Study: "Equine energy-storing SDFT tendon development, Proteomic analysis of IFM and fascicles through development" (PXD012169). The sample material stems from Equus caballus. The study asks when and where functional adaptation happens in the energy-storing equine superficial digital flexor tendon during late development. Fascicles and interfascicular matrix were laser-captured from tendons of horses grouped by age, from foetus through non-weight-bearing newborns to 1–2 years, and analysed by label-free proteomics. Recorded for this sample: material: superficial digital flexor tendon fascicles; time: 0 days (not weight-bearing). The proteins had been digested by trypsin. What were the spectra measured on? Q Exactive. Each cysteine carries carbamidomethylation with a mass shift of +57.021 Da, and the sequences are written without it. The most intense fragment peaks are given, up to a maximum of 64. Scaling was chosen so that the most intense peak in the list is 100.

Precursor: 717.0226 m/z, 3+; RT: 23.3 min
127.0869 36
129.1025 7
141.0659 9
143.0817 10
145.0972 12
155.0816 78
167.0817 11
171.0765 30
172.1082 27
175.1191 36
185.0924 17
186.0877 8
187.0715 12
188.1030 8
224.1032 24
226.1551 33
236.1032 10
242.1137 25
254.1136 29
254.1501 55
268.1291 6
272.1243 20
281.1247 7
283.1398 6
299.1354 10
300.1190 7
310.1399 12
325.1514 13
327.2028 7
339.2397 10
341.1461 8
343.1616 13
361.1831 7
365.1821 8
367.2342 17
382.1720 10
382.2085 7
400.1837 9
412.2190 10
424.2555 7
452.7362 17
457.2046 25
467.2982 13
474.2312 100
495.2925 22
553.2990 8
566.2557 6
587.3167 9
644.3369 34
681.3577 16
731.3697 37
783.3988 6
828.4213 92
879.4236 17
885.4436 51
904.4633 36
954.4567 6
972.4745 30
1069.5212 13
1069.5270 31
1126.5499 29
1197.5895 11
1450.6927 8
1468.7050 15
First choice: GEPGVLGAP(ox)GTAGPSGPSGLP(ox)GER (favoured)
Measured neutral mass: 2148.046 Da
Matched peaks: 127.0869 = internal-PG-CO, 143.0817 = internal-P(ox)G-CO, 155.0816 = internal-PG, 171.0765 = internal-P(ox)G, 175.1191 = y1, 185.0924 = internal-AP(ox), 187.0715 = b2, 242.1137 = internal-GAP(ox), 254.1136 = internal-P(ox)GT-H2O, 254.1501 = internal-PGV, 272.1243 = internal-P(ox)GT, 299.1354 = internal-GAP(ox)G, 300.1190 = internal-P(ox)GE, 327.2028 = internal-GVLG, 341.1461 = b4, 343.1616 = internal-AP(ox)GT, 361.1831 = y3, 367.2342 = internal-PGVL, 400.1837 = internal-P(ox)GTAG, 424.2555 = internal-PGVLG, 457.2046 = y4-NH3, 474.2312 = y4, 495.2925 = internal-PGVLGA, 553.2990 = b6, 587.3167 = y5, 644.3369 = y6, 681.3577 = b8, 731.3697 = y7, 828.4213 = y8, 885.4436 = y9, 954.4567 = y10-H2O, 972.4745 = y10, 1069.5270 = y11, 1126.5499 = y12, 1197.5895 = y13, 1450.6927 = y16-H2O, 1468.7050 = y16